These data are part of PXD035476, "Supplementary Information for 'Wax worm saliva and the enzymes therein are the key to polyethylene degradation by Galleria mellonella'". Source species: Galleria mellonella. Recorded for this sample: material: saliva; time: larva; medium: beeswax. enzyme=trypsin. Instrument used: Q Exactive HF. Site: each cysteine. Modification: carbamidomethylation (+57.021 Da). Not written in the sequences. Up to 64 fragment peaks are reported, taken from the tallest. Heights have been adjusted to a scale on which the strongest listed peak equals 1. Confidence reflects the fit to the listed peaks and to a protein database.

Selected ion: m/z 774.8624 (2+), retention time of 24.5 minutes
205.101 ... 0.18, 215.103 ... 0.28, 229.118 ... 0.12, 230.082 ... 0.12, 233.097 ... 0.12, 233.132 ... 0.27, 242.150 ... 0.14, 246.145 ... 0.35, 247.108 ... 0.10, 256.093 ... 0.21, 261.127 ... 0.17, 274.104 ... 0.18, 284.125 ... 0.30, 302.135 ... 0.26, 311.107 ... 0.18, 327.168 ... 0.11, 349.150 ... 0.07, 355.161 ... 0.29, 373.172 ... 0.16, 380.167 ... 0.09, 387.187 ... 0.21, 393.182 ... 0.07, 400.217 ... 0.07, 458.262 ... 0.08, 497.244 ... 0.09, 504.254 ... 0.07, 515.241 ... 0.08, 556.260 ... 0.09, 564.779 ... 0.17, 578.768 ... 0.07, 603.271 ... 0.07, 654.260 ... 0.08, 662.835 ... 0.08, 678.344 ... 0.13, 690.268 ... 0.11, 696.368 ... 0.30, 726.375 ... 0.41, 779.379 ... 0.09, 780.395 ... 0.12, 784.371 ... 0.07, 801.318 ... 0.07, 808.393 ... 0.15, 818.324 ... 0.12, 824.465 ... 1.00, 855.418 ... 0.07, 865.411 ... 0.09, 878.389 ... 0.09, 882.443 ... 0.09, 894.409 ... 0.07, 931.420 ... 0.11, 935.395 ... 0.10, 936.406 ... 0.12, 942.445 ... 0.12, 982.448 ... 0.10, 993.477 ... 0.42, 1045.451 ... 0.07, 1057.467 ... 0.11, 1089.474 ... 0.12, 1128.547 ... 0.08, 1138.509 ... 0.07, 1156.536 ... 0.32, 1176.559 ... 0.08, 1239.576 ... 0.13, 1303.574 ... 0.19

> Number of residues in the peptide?
The peptide has 14 residues.

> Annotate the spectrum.
  246.15 y2
  393.18 y3
  878.39 y7
  935.40 y8
  1176.56 y10
  215.10 b2
  302.14 b3
  373.17 b4
  808.39 b8
  865.41 b9
  993.48 b10
  497.24 b10²⁺
  1156.54 b11
  578.77 b11²⁺
  1303.57 b12
  229.12 y2-NH3
  284.13 b3-H2O
  355.16 b4-H2O
  1138.51 b11-H2O
  1239.58 b12-CH4SO
  780.40 a8
  1128.55 a11
  256.09 DSA-H2O internal
  274.10 DSA internal
  349.15 GQY internal
  380.17 QGHG internal
  387.19 DSAL internal
  400.22 SALQ internal
  936.41 y8 iso1

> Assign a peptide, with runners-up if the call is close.
#1 VDSALQGHGQYM[+15.9949]LN (prob. 0.99)